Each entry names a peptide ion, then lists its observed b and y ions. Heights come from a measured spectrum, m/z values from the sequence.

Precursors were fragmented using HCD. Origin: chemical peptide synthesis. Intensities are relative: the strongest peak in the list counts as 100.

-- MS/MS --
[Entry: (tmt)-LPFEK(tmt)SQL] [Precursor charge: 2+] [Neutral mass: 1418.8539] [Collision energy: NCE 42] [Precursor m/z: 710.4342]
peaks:
(343.254 100%) [b(1)]
(440.307 5%) [b(2)]
(537.342 4%) [b(5)²⁺]
(539.311 2%) [y(7)²⁺]
(580.858 2%) [b(6)²⁺]
(587.375 4%) [b(3)]
(644.887 3%) [b(7)²⁺]
(704.450 19%) [y(4)]
(716.418 9%) [b(4)]
(833.493 10%) [y(5)]
(980.561 7%) [y(6)]
(1077.614 43%) [y(7)]

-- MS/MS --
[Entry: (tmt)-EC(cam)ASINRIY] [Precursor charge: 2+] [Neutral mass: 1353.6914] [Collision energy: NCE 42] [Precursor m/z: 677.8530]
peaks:
(182.081 8%) [y(1)]
(359.213 25%) [b(1)]
(451.266 5%) [y(3)]
(519.243 33%) [b(2)]
(530.774 15%) [b(7)²⁺]
(565.309 8%) [y(4)]
(587.316 3%) [b(8)²⁺]
(590.281 39%) [b(3)]
(677.313 100%) [b(4)]
(765.425 7%) [y(6)]
(790.397 24%) [b(5)]
(836.462 11%) [y(7)]
(904.440 24%) [b(6)]
(996.493 22%) [y(8)]

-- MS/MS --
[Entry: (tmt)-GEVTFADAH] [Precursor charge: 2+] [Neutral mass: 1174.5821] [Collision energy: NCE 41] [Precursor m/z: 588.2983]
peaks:
(156.077 100%) [y(1)]
(227.114 22%) [y(2)]
(287.192 4%) [b(1)]
(342.141 4%) [y(3)]
(413.178 2%) [y(4)]
(416.234 35%) [b(2)]
(515.303 27%) [b(3)]
(616.350 41%) [b(4)]
(763.419 21%) [b(5)]
(834.456 10%) [b(6)]
(949.483 49%) [b(7)]
(1020.520 4%) [b(8)]

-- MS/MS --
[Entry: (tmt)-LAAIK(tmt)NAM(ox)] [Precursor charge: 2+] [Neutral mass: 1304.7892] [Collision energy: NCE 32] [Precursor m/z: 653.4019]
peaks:
(166.053 7%) [y(1)]
(343.254 58%) [b(1)]
(414.291 37%) [b(2)]
(478.339 39%) [b(5)²⁺]
(485.328 41%) [b(3)]
(535.360 61%) [b(6)²⁺]
(570.879 100%) [b(7)²⁺]
(598.413 33%) [b(4)]
(708.391 18%) [y(4)]
(821.475 11%) [y(5)]
(892.512 15%) [y(6)]
(955.670 5%) [b(5)]
(963.549 30%) [y(7)]

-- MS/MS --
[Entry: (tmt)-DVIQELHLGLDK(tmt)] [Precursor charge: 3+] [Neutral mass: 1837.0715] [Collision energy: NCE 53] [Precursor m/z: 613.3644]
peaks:
(345.197 89%) [b(1)]
(376.276 37%) [y(1)]
(444.266 100%) [b(2)]
(491.303 8%) [y(2)]
(557.350 64%) [b(3)]
(604.387 2%) [y(3)]
(661.408 12%) [y(4)]
(685.408 41%) [b(4)]
(774.492 4%) [y(5)]
(814.451 26%) [b(5)]
(927.535 2%) [b(6)]

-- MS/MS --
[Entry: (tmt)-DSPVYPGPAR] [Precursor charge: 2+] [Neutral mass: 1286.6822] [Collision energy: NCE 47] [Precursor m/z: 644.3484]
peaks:
(175.119 86%) [y(1)]
(246.156 2%) [y(2)]
(343.209 12%) [y(3)]
(345.197 100%) [b(1)]
(400.230 9%) [y(4)]
(432.229 78%) [b(2)]
(497.283 57%) [y(5)]
(529.282 22%) [b(3)]
(628.350 83%) [b(4)]
(660.346 11%) [y(6)]
(759.415 4%) [y(7)]
(791.414 25%) [b(5)]
(856.468 15%) [y(8)]
(943.500 39%) [y(9)]
(945.488 6%) [b(7)]

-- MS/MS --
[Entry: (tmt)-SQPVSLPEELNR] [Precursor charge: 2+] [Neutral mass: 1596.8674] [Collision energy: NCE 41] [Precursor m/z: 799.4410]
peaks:
(175.119 63%) [y(1)]
(289.162 12%) [y(2)]
(317.202 95%) [b(1)]
(402.246 36%) [y(3)]
(445.261 100%) [b(2)]
(531.289 38%) [y(4)]
(542.314 12%) [b(3)]
(641.382 32%) [b(4)]
(660.331 4%) [y(5)]
(728.414 60%) [b(5)]
(757.384 47%) [y(6)]
(841.498 29%) [b(6)]
(870.468 11%) [y(7)]
(957.500 20%) [y(8)]
(1056.568 9%) [y(9)]
(1067.593 4%) [b(8)]
(1153.621 52%) [y(10)]
(1196.636 4%) [b(9)]
(1281.680 4%) [y(11)]